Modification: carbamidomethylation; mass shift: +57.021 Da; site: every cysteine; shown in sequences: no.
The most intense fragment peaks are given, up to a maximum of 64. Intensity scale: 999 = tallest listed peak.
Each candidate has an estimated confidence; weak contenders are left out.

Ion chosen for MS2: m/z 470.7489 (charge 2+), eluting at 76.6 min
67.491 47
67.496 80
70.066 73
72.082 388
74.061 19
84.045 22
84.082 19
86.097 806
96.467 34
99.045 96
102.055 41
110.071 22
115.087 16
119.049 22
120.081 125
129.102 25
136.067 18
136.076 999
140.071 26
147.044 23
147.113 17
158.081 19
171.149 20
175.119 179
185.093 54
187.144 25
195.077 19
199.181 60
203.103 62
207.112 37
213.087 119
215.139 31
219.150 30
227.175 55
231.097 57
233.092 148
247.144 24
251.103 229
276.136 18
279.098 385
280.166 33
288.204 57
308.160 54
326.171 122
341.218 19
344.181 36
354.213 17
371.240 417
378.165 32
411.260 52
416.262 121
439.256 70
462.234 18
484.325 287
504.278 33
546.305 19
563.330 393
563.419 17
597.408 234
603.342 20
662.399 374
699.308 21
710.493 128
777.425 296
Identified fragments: 175.12: y1, 288.20: y2, 416.26: y3, 563.33: y4, 662.40: y5, 777.43: y6, 279.10: b2, 378.17: b3, 546.31: y4-17, 251.10: a2, 462.23: p-17^2+, 219.15: int(VF-28), 247.14: int(VF), 276.14: int(FQ), 72.08: imm(V), 84.05: imm(Q-17), 86.10: imm(L/I), 120.08: imm(F), 136.08: imm(Y)
Matches:
  YDVFQLR, probability 99%
Calculated monoisotopic mass: 939.4814 Da
Explained intensity: 61%
Backbone bonds with an ion: 6 of 6
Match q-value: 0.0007
Source protein: Uncharacterized protein (WBGene00109545, A0A8R1YIG1)
Protein positions: 169-175
Protein's organism: Pristionchus pacificus
Order taken from the database: none

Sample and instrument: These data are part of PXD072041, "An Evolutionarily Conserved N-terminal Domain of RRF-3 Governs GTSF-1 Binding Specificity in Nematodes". Species listed for the study: Caenorhabditis briggsae and Pristionchus pacificus. Conditions of this sample: material: whole animals (gravid adults); genotype: wild type; treatment: IgG control (rabbit IgG); time: adult; extract: immunoprecipitation. Protease: trypsin. The measurements used Q Exactive Plus as the mass spectrometer and HCD for fragmentation.